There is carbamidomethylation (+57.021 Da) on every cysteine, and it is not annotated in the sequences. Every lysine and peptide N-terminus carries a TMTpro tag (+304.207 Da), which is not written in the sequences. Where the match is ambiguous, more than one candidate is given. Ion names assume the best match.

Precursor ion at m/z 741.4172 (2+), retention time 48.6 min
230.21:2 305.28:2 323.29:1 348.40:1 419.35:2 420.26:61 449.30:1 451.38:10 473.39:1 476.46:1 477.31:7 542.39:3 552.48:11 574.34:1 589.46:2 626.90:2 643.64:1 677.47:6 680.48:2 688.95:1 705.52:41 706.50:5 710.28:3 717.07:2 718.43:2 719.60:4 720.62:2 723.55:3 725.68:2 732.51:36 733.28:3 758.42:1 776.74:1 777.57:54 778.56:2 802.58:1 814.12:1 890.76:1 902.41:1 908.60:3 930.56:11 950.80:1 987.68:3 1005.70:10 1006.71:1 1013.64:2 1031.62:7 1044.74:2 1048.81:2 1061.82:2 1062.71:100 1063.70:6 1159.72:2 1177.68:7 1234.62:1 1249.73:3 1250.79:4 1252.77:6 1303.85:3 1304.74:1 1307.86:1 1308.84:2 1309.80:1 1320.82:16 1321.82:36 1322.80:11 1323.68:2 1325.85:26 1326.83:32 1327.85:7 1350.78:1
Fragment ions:
- 451.38: y1
- 552.48: y2
- 680.48: y3
- 777.57: y4
- 908.60: y5
- 1005.70: y6
- 1062.71: y7
- 420.26: b1
- 477.31: b2
- 705.52: b4
- 930.56: b6
- 1031.62: b7
- 987.68: y6-H2O
- 1044.74: y7-H2O
- 677.47: a4
- 732.51: precursor-H2O++
- 706.50: b4 isotope
- 778.56: y4 isotope
- 1006.71: y6 isotope
- 1063.70: y7 isotope
What it could be:
1. DGPMPQTK: 99%
Modified residues: only the fixed ones
Monoisotopic mass: 1480.8205 Da
Precursor error: -0.4 ppm
Matched intensity: 63%
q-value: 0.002
From protein: Elongation factor Tu (tuf, A0A5P2BKF2)
Residues: 112-119
Organism: Streptomyces venezuelae

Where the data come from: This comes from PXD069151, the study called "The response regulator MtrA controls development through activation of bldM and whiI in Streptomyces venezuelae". Sampled organism(s): Streptomyces venezuelae. Experimental condition: strain: NRRL B-65442; material: mycelium from agar colonies; time: 5 days; mixed channels: wild type and mtrA deletion, each on MYM agar and R2YE agar; genome: NZ_CP018074.1. Proteolysis was carried out with trypsin. The mass spectrometer used was Orbitrap Eclipse, with CID as the fragmentation method. Low-resolution MS/MS; allow 0.5 m/z on fragment masses.